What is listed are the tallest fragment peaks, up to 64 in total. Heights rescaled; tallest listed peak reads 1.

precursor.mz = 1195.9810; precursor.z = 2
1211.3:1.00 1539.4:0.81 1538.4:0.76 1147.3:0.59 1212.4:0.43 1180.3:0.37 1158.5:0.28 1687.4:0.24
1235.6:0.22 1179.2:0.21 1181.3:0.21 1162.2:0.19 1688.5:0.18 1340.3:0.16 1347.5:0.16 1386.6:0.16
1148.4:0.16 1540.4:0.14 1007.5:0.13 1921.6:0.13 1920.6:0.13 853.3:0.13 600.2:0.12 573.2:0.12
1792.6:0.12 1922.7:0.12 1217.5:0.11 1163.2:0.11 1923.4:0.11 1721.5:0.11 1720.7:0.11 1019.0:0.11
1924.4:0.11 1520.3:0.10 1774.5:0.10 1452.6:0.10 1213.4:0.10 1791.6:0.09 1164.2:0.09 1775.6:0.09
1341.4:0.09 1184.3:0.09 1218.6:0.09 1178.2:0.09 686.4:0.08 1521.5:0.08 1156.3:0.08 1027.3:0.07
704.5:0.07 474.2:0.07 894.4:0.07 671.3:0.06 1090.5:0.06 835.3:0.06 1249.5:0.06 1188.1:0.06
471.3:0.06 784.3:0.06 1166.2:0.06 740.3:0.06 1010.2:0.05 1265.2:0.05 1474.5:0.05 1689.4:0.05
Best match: ALAVLC[Methylthio]SC[Methylthio]PTEPSNELAEC[Methylthio]M[Oxidation]R 99%
Precursor mass error: -4.3 ppm | Backbone bonds with an ion: 12 of 20
What each peak is: 600.2 [y4] | 686.4 [b7-18] | 784.3 [y6] | 835.3 [b8-18] | 853.3 [b8] | 1010.2 [y8-17] | 1019.0 [y17^2] | 1027.3 [y8] | 1162.2 [b11-18] | 1163.2 [b11-18 isotope] | 1180.3 [b11] | 1181.3 [b11 isotope] | 1211.3 [y10] | 1212.4 [y10 isotope] | 1249.5 [a12] | 1340.3 [y11] | 1341.4 [y11 isotope] | 1538.4 [y13] | 1539.4 [y13 isotope] | 1687.4 [y14] | 1688.5 [y14 isotope] | 1720.7 [b16] | 1774.5 [y15] | 1775.6 [y15 isotope] | 1791.6 [b17] | 1792.6 [b17 isotope] | 1920.6 [b18] | 1921.6 [b18 isotope] | 1923.4 [y16] | 1924.4 [y16 isotope]

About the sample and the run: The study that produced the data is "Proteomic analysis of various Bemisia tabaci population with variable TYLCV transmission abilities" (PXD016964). Species of origin: Bemisia tabaci. Sample details: material: whole adult insects; medium: cotton seedlings. The protease used was trypsin. The experiment used LTQ Orbitrap Velos as its mass spectrometer. Fragments were measured at unit resolution, so match them within 0.5 m/z.